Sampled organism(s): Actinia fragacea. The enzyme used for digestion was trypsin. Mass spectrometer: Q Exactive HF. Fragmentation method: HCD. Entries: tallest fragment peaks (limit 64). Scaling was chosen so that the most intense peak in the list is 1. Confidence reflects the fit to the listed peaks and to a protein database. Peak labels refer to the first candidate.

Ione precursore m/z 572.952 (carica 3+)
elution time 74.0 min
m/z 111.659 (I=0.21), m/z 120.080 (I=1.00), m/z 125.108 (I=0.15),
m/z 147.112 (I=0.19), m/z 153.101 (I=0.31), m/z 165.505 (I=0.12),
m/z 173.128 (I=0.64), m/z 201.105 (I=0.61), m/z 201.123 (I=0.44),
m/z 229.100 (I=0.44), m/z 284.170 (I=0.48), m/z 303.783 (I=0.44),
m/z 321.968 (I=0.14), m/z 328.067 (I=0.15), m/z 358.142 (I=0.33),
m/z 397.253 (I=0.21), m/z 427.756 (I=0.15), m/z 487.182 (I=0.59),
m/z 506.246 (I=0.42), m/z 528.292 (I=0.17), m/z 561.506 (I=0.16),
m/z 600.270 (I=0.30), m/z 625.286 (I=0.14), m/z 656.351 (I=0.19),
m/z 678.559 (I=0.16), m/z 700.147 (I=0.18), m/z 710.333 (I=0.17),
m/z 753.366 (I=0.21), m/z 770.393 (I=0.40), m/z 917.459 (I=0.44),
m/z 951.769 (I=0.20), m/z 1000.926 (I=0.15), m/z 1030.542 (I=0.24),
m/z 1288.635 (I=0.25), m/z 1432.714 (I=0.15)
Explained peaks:
- 147.112: y1 +K
- 284.170: y2 +H
- 397.253: y3 +L
- 528.292: y4 +M
- 656.351: y5 +Q
- 770.393: y6 +N
- 917.459: y7 +F
- 1030.542: y8 +L
- 1288.635: y10 +EE
- 710.333: y11++ +M
- 506.246: y12+++ +P
- 201.123: b2 +IS
- 753.366: y6-NH3
- 173.128: a2
- 201.105: int PM-CO
- 229.100: int PM
- 358.142: int PME
- 487.182: int PMEE
- 600.270: int PMEEL
- 120.080: imm F
Peptide candidates:
1. ISPMEELFNQMLHK	0.99
Modifications: none
Molecular formula: C76H121N19O22S2
Monoisotopic mass: 1715.8375 Da
Matched intensity: 73%
Bonds covered: 11 of 13
Protein match: Uncharacterized protein LOC116290055 (LOC116290055, A0A6P8HJX8)
Neutral mass: 1715.834 Da